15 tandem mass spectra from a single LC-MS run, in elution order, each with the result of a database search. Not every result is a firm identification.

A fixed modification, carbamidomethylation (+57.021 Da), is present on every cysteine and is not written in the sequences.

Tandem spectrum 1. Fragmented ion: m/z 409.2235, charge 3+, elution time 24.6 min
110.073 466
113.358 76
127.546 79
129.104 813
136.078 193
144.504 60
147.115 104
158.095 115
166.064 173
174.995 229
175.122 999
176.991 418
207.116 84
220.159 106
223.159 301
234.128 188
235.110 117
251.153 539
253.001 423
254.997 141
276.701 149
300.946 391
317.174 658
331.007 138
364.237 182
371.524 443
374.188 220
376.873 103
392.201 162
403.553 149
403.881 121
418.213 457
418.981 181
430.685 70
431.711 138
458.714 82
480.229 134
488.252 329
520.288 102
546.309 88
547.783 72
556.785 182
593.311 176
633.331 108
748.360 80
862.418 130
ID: LHINDSKNER
Match confidence: 0.90
Elemental formula: C50H84N18O18
Mass error: +22.5 ppm
Protein match: Probable endonuclease 4 (nfo, A0A1D2KD27)
Position in protein: 213-222
Protein's organism: Brochothrix thermosphacta
Marked peaks: 175.122 [y1], 418.213 [y3], 546.309 [y4], 633.331 [y5], 317.174 [y5 2+], 748.360 [y6], 862.418 [y7], 431.711 [y7 2+], 488.252 [y8 2+], 556.785 [y9 2+], 371.524 [y9 3+], 251.153 [b2], 364.237 [b3], 593.311 [b5], 158.095 [y1-NH3], 547.783 [y9-H2O 2+], 223.159 [a2], 480.229 [HIND internal], 110.073 [imm. H]

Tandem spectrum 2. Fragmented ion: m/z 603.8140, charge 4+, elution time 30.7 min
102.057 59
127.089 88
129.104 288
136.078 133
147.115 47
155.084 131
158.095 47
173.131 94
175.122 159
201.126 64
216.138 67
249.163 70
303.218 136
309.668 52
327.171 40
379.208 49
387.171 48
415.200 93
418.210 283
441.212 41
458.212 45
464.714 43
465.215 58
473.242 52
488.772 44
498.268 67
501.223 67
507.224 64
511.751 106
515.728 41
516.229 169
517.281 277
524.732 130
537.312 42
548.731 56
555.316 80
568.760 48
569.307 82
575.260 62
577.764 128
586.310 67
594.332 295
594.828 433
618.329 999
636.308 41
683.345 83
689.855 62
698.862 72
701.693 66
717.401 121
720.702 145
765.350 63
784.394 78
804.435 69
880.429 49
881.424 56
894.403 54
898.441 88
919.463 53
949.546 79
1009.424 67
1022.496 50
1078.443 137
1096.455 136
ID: ETKPVAEEKTEATVNTNASTYK at M+1
Match confidence: 0.60
Marked peaks: 147.115 [y1], 569.307 [y5], 683.345 [y6], 784.394 [y7], 898.441 [y8], 555.316 [b5], 129.104 [y1-H2O], 880.429 [y8-H2O], 441.212 [y8-NH3 2+], 537.312 [b5-H2O], 698.862 [b13-H2O 2+], 102.057 [a1], 136.078 [imm. Y], 881.424 [y8-H2O iso1]

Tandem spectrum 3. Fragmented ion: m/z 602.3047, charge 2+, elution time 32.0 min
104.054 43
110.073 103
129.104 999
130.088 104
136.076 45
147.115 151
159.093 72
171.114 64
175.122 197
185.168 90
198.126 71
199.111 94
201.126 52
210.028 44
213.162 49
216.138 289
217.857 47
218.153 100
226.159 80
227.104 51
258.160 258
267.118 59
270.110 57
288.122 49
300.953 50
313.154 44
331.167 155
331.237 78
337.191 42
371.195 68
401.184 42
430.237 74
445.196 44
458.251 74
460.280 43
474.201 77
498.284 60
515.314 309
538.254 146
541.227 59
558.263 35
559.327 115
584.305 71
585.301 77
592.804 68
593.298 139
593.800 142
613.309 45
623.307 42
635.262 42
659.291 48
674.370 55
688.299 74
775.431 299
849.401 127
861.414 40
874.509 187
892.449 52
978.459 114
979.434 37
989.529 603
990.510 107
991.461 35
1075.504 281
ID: ASEWVDPSRR at M+1
Match confidence: 0.50
Marked peaks: 175.122 [y1], 515.314 [y4], 458.251 [y7 2+], 288.122 [b3], 474.201 [b4], 688.299 [b6], 498.284 [y4-NH3], 613.309 [y5-NH3], 270.110 [b3-H2O], 592.804 [precursor-H2O 2+], 593.298 [precursor-NH3 2+], 159.093 [imm. W], 593.800 [precursor-NH3 2+ iso1]

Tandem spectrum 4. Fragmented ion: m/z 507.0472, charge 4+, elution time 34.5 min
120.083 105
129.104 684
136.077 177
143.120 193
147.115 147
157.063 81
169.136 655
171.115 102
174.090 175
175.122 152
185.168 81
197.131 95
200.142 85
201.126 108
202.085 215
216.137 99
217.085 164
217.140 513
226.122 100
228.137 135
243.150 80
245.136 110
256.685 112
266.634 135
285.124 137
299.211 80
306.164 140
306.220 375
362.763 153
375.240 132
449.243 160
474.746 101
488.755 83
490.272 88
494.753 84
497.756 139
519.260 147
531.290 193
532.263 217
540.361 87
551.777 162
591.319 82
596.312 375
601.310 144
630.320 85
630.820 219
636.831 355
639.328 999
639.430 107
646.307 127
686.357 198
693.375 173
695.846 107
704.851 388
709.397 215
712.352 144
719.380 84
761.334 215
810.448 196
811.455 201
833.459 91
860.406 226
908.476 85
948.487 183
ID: SKKPVVLAVNKVDNPEMR at M+1
Match confidence: 0.99
Elemental formula: C88H154N26O26S
Protein match: GTPase Der (der, A0A1D2JX04)
Position in protein: 110-127
Protein's organism: Brochothrix thermosphacta
Marked peaks: 175.122 [y1], 306.164 [y2], 532.263 [y4], 266.634 [y4 2+], 646.307 [y5], 761.334 [y6], 860.406 [y7], 494.753 [y8 2+], 551.777 [y9 2+], 601.310 [y10 2+], 636.831 [y11 2+], 693.375 [y12 2+], 216.137 [b2], 540.361 [b5], 639.430 [b6]

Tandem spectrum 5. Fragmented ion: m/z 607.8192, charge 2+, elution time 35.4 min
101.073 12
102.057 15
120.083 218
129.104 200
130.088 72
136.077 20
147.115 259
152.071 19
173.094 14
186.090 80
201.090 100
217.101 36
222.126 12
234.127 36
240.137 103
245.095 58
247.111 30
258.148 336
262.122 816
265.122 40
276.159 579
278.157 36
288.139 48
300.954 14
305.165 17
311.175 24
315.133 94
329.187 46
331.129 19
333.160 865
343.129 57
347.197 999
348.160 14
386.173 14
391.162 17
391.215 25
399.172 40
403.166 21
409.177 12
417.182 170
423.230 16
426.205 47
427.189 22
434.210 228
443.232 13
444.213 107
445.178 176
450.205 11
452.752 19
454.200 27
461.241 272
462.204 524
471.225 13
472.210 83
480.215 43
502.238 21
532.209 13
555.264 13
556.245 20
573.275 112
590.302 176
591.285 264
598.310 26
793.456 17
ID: EYQEIKFEK at M+1
Match confidence: 0.95
Elemental formula: C56H84N12O18
Protein match: 1,4-dihydroxy-2-naphthoyl-CoA synthase (menB, A0A1D2LP08)
Position in protein: 11-19
Protein's organism: Brochothrix thermosphacta
Marked peaks: 147.115 [y1], 276.159 [y2], 423.230 [y3], 793.456 [y6], 130.088 [y1-NH3], 258.148 [y2-H2O], 403.166 [b3-H2O], 532.209 [b4-H2O], 102.057 [a1], 265.122 [a2], 598.310 [precursor-H2O 2+], 120.083 [imm. F], 136.077 [imm. Y]

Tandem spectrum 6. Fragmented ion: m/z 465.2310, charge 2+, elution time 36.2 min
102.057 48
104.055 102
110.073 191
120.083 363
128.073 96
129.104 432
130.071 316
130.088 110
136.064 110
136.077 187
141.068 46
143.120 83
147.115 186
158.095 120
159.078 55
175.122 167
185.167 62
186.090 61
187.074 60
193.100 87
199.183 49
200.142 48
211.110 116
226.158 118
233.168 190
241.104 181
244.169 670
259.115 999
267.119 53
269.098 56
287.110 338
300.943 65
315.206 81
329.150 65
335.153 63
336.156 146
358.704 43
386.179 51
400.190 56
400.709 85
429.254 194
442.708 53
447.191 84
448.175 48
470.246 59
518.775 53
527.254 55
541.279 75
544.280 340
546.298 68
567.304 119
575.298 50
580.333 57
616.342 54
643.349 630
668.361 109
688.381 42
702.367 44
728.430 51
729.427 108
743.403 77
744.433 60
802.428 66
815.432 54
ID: [Delta:H(2)C(2)]-EMVDNAPK
Match confidence: 0.85
Mass error: +16.2 ppm
Protein match: Large ribosomal subunit protein bL12 (rplL, A0A1D2L462)
Position in protein: 85-92
Protein's organism: Brochothrix thermosphacta
Marked peaks: 147.115 [y1], 244.169 [y2], 315.206 [y3], 429.254 [y4], 544.280 [y5], 643.349 [y6], 287.110 [b2], 386.179 [b3], 129.104 [y1-H2O], 130.088 [y1-NH3], 226.158 [y2-H2O], 527.254 [y5-NH3], 269.098 [b2-H2O], 128.073 [a1], 259.115 [a2], 158.095 [NA-CO internal], 186.090 [NA internal], 329.150 [VDN internal], 400.190 [VDNA internal], 102.057 [imm. E], 104.055 [imm. M]

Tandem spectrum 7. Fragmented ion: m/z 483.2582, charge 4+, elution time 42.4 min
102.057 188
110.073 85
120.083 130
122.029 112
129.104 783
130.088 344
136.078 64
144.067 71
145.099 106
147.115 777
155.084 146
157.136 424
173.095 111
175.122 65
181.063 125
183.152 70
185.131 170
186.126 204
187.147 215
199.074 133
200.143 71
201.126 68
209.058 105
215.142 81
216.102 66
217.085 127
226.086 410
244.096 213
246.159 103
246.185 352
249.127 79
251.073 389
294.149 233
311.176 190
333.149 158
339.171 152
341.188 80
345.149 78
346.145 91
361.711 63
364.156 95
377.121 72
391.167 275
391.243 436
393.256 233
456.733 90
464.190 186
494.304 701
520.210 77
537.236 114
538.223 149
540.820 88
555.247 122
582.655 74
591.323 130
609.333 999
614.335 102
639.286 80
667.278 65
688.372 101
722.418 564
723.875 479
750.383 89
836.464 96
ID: EATADTLMILKEEHAEK at M+1
Match confidence: 0.20
Next best: LSGTVKYGANQTTDISFK (prob. 0.10)
Marked peaks (top candidate): 147.115 [y1], 614.335 [y10 2+], 130.088 [y1-NH3], 102.057 [a1], 173.095 [a2], 110.073 [imm. H]

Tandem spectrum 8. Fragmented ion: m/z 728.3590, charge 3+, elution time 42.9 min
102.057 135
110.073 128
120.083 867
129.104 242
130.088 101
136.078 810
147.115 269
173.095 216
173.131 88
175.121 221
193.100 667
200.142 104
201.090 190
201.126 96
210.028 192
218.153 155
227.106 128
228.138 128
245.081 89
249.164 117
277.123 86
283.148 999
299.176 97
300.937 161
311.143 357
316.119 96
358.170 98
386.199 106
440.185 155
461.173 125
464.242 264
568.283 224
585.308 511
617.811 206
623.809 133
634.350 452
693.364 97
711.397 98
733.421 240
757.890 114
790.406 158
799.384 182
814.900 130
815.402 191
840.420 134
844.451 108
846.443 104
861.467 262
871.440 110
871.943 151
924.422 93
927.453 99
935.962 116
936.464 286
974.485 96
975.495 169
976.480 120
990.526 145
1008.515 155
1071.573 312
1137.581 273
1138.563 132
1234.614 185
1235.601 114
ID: FYELDEANQPQHYNTLAK at M+2
Match confidence: 0.90
Elemental formula: C98H141N25O32
Marked peaks: 147.115 [y1], 218.153 [y2], 1071.573 [y9], 814.900 [y14 2+], 871.440 [y15 2+], 935.962 [y16 2+], 311.143 [b2], 440.185 [b3], 129.104 [y1-H2O], 130.088 [y1-NH3], 200.142 [y2-H2O], 201.126 [y2-NH3], 927.453 [y16-NH3 2+], 283.148 [a2], 316.119 [DEA internal], 102.057 [imm. E], 110.073 [imm. H], 120.083 [imm. F], 136.078 [imm. Y], 815.402 [y14 2+ iso1], 871.943 [y15 2+ iso1], 936.464 [y16 2+ iso1]

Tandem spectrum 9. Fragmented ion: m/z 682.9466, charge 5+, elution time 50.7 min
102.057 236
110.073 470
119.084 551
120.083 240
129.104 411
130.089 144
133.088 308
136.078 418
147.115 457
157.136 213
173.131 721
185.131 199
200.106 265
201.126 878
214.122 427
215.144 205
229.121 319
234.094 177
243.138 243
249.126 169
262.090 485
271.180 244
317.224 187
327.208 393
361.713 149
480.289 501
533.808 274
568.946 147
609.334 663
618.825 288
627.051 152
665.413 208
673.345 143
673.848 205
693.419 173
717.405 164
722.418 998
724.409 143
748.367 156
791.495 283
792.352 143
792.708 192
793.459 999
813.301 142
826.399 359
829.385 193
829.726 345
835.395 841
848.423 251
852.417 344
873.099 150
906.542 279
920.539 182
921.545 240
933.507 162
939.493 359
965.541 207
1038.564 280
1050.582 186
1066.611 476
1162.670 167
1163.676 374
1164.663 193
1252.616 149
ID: TCNMLLHNEGAGHTALLHTSSEELALEYGLK at M+1
Match confidence: 0.80
Next best: TCN[Deamidated]MLLHNEGAGHTALLHTSSEELALEYGLK (prob. 0.05); TCNMLLHN[Deamidated]EGAGHTALLHTSSEELALEYGLK (prob. 0.05)
Protein match: Acetaldehyde dehydrogenase (BTBSAS_20015, A0A1D2LUF8)
Position in protein: 358-388
Protein's organism: Brochothrix thermosphacta
Marked peaks (top candidate): 147.115 [y1], 317.224 [y3], 480.289 [y4], 609.334 [y5], 722.418 [y6], 361.713 [y6 2+], 793.459 [y7], 906.542 [y8], 262.090 [b2], 835.395 [b23 3+], 129.104 [y1-H2O], 130.089 [y1-NH3], 234.094 [a2], 102.057 [imm. E], 110.073 [imm. H], 136.078 [imm. Y]

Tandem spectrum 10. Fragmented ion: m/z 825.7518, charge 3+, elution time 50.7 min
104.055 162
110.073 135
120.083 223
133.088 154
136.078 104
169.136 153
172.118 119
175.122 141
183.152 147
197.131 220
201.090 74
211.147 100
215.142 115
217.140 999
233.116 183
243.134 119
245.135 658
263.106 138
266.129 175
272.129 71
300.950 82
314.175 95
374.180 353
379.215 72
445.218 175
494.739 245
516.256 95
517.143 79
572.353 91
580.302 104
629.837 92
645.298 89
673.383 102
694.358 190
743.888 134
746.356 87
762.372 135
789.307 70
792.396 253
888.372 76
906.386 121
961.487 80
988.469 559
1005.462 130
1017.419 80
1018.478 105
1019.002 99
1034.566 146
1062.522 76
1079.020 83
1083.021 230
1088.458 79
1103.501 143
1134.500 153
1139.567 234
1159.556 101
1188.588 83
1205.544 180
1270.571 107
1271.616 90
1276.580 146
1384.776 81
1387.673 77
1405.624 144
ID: VPLEDTNRYGIIDPETEIEDR at M+1
Match confidence: 0.90
Elemental formula: C106H168N28O40
Protein match: UTP--glucose-1-phosphate uridylyltransferase (galU, A0A1D2LPG8)
Position in protein: 160-180
Protein's organism: Brochothrix thermosphacta
Marked peaks: 175.122 [y1], 762.372 [y6], 988.469 [y8], 494.739 [y8 2+], 1103.501 [y9], 1018.478 [y17 2+], 1083.021 [y18 2+], 1139.567 [y19 2+], 792.396 [y20 3+], 197.131 [b2], 629.837 [b11 2+], 743.888 [b13 2+], 169.136 [a2], 136.078 [imm. Y]

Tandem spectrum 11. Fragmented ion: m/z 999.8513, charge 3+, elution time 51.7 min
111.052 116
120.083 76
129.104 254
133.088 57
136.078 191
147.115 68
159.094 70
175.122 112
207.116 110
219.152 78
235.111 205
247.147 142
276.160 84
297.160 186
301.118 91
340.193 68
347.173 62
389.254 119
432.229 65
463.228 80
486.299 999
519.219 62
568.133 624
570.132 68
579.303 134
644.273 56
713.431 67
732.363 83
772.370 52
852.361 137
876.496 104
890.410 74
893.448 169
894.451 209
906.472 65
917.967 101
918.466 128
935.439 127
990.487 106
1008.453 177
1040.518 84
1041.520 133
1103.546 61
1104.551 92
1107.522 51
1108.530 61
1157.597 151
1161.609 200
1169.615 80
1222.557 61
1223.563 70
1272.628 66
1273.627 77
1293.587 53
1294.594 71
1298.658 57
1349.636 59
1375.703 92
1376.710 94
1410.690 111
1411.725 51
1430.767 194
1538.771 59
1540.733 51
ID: ILKPDGSTWYPAQYGGEQQYNIPLEK at M+2
Match confidence: 0.90
Elemental formula: C138H203N33O42
Protein match: Signal transduction histidine-protein kinase ArlS (BTBSAS_20221, A0A1D2KQU3)
Position in protein: 97-122
Protein's organism: Brochothrix thermosphacta
Marked peaks: 147.115 [y1], 276.160 [y2], 486.299 [y4], 713.431 [y6], 876.496 [y7], 1375.703 [y12], 1538.771 [y13], 917.967 [y16 2+], 1161.609 [b10], 129.104 [y1-H2O], 990.487 [y17-H2O 2+], 297.160 [PAQ internal], 340.193 [PLE internal], 644.273 [PDGSTW internal], 136.078 [imm. Y], 159.094 [imm. W], 918.466 [y16 2+ iso1], 1376.710 [y12 iso1]

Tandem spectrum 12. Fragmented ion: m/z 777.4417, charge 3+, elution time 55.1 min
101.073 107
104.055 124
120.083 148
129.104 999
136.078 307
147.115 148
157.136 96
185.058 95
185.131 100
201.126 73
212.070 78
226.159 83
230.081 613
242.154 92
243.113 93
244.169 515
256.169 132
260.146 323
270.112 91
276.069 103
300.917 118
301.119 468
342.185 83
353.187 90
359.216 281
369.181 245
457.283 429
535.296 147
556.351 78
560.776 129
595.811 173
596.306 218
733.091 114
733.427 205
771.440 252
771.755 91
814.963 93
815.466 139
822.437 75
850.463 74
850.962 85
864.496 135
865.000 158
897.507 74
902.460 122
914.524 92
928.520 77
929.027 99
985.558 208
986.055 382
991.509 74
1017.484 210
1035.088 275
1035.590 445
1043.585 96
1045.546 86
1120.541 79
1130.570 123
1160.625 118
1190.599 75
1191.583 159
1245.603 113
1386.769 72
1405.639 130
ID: MKVNQVELLISAVRPDQYPK at M+2
Match confidence: 0.95
Elemental formula: C104H174N28O30S
Protein match: Probable GTP-binding protein EngB (engB, A0A1D2KQB9)
Position in protein: 1-20
Protein's organism: Brochothrix thermosphacta
Marked peaks: 147.115 [y1], 244.169 [y2], 535.296 [y4], 1160.625 [y10], 814.963 [y14 2+], 864.496 [y15 2+], 928.520 [y16 2+], 985.558 [y17 2+], 1035.088 [y18 2+], 733.091 [y19 3+], 260.146 [b2], 359.216 [b3], 897.507 [b16 2+], 129.104 [y1-H2O], 226.159 [y2-H2O], 342.185 [b3-NH3], 101.073 [imm. Q], 104.055 [imm. M], 136.078 [imm. Y], 733.427 [y19 3+ iso1], 815.466 [y14 2+ iso1], 865.000 [y15 2+ iso1], 929.027 [y16 2+ iso1], 986.055 [y17 2+ iso1], 1035.590 [y18 2+ iso1]

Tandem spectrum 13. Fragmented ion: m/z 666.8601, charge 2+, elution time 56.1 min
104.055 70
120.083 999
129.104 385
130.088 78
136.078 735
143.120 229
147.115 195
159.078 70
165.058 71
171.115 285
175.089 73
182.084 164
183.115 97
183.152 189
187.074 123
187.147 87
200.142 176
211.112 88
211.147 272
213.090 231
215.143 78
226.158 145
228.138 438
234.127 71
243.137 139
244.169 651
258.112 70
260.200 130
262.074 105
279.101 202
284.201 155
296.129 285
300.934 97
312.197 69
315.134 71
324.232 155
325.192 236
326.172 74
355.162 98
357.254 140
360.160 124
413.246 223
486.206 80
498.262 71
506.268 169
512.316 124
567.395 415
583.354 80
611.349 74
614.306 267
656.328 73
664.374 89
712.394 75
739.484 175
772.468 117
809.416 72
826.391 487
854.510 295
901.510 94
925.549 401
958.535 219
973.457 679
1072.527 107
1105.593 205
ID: AVIEVAENPLNY at M+1
Match confidence: 0.98
Elemental formula: C60H94N14O20
Protein match: Ethanolamine carboxysome structural protein, BMC family (eutL, A0A1D2L255)
Position in protein: 206-217
Protein's organism: Brochothrix thermosphacta
Marked peaks: 182.084 [y1], 296.129 [y2], 506.268 [y4], 171.115 [b2], 284.201 [b3], 413.246 [b4], 512.316 [b5], 583.354 [b6], 712.394 [b7], 279.101 [y2-NH3], 809.416 [b8-NH3], 143.120 [a2], 315.134 [AEN internal], 325.192 [NPL internal], 136.078 [imm. Y]

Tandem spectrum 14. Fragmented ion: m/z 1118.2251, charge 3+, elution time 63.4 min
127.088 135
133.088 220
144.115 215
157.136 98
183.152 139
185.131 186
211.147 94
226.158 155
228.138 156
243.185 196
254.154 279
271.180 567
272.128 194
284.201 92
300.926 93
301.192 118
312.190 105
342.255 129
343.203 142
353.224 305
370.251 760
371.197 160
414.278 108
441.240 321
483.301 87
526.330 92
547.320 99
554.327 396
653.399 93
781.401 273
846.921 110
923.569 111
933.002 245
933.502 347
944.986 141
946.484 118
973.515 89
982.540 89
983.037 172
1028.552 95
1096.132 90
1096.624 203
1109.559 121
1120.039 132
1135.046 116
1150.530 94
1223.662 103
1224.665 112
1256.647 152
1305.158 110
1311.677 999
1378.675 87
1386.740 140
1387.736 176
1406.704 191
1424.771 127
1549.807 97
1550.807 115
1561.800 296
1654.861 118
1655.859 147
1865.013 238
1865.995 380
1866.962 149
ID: LAGPDSPAMPFASSIEKEFLIN[Deamidated]TDQVEAAM[Oxidation]R
Match confidence: 0.15
Next best: LAGPDSPAMPFASSIEKEFLINTDQ[Deamidated]VEAAM[Oxidation]R (prob. 0.05); LAGPDSPAMPFASSIEKEFLINTDQVEAAM[Oxidation]R at M+1 (prob. 0.05)
Marked peaks (top candidate): 1135.046 [y20 2+], 1406.704 [y25 2+], 185.131 [b2], 157.136 [a2]

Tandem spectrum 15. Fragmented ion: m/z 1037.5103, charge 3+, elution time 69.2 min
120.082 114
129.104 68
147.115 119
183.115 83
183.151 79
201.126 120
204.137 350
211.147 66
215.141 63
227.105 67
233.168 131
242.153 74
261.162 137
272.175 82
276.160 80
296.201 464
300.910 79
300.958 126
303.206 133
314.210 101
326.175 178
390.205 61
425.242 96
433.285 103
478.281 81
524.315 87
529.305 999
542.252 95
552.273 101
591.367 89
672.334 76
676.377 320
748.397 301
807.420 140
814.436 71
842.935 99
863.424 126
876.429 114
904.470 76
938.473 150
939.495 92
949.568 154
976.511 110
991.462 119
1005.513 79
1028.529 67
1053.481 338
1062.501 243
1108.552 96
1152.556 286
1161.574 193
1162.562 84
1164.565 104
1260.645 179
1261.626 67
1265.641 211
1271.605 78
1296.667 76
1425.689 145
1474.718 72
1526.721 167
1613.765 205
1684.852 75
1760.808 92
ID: LHNIIYNAIDEIESAM[Oxidation]TGMLDPVFEEK at M+2
Match confidence: 0.55
Next best: LHNIIYN[Deamidated]AIDEIESAM[Oxidation]TGMLDPVFEEK at M+1 (prob. 0.30)
Protein match: Translation initiation factor IF-2 (infB, A0A1D2K5S3)
Position in protein: 653-679
Protein's organism: Brochothrix thermosphacta
Marked peaks (top candidate): 147.115 [y1], 276.160 [y2], 552.273 [y4], 326.175 [y5 2+], 748.397 [y6], 863.424 [y7], 976.511 [y8], 1164.565 [y10], 1265.641 [y11], 478.281 [b4], 591.367 [b5], 1296.667 [b11], 129.104 [y1-H2O], 120.082 [imm. F]

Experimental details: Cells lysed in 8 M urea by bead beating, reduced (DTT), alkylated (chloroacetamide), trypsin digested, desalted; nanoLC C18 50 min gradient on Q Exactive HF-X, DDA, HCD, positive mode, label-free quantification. Sample details: material: bacterial cells; medium: meat simulation medium; time: exponential growth phase. Proteolysis: trypsin. Tandem mass spectra were obtained on Q Exactive HF-X by means of HCD fragmentation.